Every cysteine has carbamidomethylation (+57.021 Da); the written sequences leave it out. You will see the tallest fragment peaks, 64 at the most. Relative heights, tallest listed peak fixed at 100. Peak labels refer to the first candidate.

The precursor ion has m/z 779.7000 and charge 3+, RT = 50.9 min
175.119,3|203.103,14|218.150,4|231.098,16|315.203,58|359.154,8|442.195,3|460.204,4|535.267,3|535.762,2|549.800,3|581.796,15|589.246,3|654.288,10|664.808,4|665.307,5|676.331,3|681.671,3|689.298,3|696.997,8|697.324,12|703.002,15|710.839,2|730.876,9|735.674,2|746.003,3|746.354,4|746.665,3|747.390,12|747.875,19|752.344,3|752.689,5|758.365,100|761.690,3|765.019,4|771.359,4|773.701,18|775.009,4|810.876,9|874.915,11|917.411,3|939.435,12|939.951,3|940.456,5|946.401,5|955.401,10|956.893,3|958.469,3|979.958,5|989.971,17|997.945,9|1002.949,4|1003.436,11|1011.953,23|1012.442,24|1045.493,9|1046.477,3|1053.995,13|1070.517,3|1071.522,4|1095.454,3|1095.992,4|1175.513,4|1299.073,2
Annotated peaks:
203.103 → a2
218.150 → y2
231.098 → b2
315.203 → y3
359.154 → b3
442.195 → b4-H2O
460.204 → b4
549.800 → y10-CH4SO++
581.796 → y10++
589.246 → b5
703.002 → y18+++
710.839 → y12++
758.365 → p-CH4SO+++
771.359 → b7-NH3
773.701 → p-H2O+++
810.876 → y14++
874.915 → y15++
917.411 → b8
939.435 → y16++
946.401 → b16-H2O++
955.401 → b16++
989.971 → y17++
1002.949 → b17-H2O++
1003.436 → b17-NH3++
1011.953 → b17++
1045.493 → y18-NH3++
1046.477 → b9
1053.995 → y18++
1095.992 → b19++
1175.513 → b10
Proposed peptide: TEQTEKAEEETRM(ox)ENSLPAK (prob. 99%)
Modifications: oxidation on M13; Formula: C94H157N27O40S; Calculated mass: 2336.0802 Da; Organism: Homo sapiens; Observed mass: 2336.078 Da

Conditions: Species sampled: Homo sapiens. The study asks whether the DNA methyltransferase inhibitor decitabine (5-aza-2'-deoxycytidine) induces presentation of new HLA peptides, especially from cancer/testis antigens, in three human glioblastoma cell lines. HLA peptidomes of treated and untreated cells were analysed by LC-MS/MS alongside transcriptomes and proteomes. Experimental condition: material: glioblastoma cell line cells. For these spectra the fragmentation method was HCD.